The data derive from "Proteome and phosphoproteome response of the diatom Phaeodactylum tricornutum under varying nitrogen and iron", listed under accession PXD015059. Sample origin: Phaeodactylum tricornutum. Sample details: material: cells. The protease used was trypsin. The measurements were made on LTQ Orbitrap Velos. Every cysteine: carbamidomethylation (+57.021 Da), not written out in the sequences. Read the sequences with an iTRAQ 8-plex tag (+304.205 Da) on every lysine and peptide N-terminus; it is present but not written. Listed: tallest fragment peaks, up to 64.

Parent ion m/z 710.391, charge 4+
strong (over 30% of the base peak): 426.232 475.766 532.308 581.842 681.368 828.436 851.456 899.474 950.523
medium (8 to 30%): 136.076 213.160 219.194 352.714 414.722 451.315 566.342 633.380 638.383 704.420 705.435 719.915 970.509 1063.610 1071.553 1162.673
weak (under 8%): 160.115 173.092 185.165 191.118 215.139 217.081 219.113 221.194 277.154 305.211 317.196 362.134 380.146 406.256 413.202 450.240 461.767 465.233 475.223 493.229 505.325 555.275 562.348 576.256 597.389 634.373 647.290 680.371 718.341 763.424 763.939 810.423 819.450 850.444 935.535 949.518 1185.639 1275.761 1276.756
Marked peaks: 451.32 = y1 +K, 566.34 = y2 +D, 681.37 = y3 +N(deam), 828.44 = y4 +F, 414.72 = y4 2+, 899.47 = y5 +A, 450.24 = y5 2+, 970.51 = y6 +A, 1071.55 = y7 +T, 406.26 = b1 +T, 505.33 = b2 +V, 562.35 = b3 +G, 633.38 = b4 +A, 704.42 = b5 +A, 851.46 = b6 +M(ox), 950.52 = b7 +V, 1063.61 = b8 +L, 1162.67 = b9 +V, 1275.76 = b10 +L, 810.42 = y4-H2O, 173.09 = int TA, 185.17 = int VL-CO, 191.12 = int AF-CO, 213.16 = int VL, 215.14 = int IT, 217.08 = int SE, 219.11 = int AF, 277.15 = int LY, 362.13 = int YSE-H2O, 380.15 = int YSE, 493.23 = int LYSE, 136.08 = imm(Y), 305.21 = cleaved tag, 1276.76 = b10 iso1
ID: TVGAAM(ox)VLVLYSEITAAFN(deam)DK
Reliability: high, 99%
Chemical formula: C114[13C]14H208N28[15N]2O39S; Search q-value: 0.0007; Species: Phaeodactylum tricornutum; Precursor neutral mass: 2837.535 Da; Residues the ladder does not order: Y11-I14